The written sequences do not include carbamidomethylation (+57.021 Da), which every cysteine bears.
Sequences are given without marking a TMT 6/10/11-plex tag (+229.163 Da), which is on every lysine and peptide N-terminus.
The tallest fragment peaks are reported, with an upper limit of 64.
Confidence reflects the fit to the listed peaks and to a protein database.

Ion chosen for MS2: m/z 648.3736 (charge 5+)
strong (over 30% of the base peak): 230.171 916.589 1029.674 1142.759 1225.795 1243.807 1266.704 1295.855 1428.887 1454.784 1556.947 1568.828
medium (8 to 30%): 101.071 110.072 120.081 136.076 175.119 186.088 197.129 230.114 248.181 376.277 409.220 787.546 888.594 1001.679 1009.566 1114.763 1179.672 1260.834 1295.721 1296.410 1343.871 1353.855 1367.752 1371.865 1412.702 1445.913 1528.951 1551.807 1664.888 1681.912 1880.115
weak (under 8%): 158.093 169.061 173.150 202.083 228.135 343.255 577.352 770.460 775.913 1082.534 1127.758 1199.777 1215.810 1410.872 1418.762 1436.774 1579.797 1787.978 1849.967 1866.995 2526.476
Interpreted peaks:
175.119  y(1)
409.220  y(3)
1009.566  y(6)
1179.672  y(8)
1266.704  y(9)
1367.752  y(10)
1454.784  y(11)
1568.828  y(12)
1681.912  y(13)
1866.995  y(15)
343.255  b(1)
787.546  b(3)
916.589  b(4)
1029.674  b(5)
1142.759  b(6)
1243.807  b(7)
1371.865  b(8)
1428.887  b(9)
1556.947  b(10)
158.093  y(1)-NH3
1436.774  y(11)-H2O
1551.807  y(12)-NH3
775.913  y(12)-H2O^2
1664.888  y(13)-NH3
1849.967  y(15)-NH3
1225.795  b(7)-H2O
1353.855  b(8)-H2O
1410.872  b(9)-H2O
770.460  b(10)-NH3^2
888.594  a(4)
1001.679  a(5)
1114.763  a(6)
1215.810  a(7)
1343.871  a(8)
1528.951  a(10)
186.088  internal-QG
202.083  internal-NS
228.135  internal-IN
230.114  internal-TQ
101.071  immonium Q
120.081  immonium F
230.171  cleaved tag
Possible identities:
  ISKEILTQGQINSTSGLNKESFR	99%
Chemical formula: C133[13C]12H244N35[15N]3O44
Precursor error: -0.7 ppm
Backbone bonds with an ion: 17 of 22
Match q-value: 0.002

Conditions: Organism: Homo sapiens. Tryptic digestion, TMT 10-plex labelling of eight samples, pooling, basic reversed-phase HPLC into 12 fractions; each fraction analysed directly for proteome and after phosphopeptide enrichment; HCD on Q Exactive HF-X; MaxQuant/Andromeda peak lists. Recorded for this sample: strain: iPSC line with NKX2-1 GFP and SFTPC tdTomato reporters; material: iPSC-derived alveolar epithelial type 2 cells; genotype: doxycycline-inducible KRAS G12D in AAVS1; extract: whole proteome; tmt mix: doxycycline vs vehicle. The peptides come from proteins digested with trypsin. For these measurements the instrument was Q Exactive HF-X. Fragment m/z values are singly charged equivalents where a charge could be assigned, and as recorded otherwise.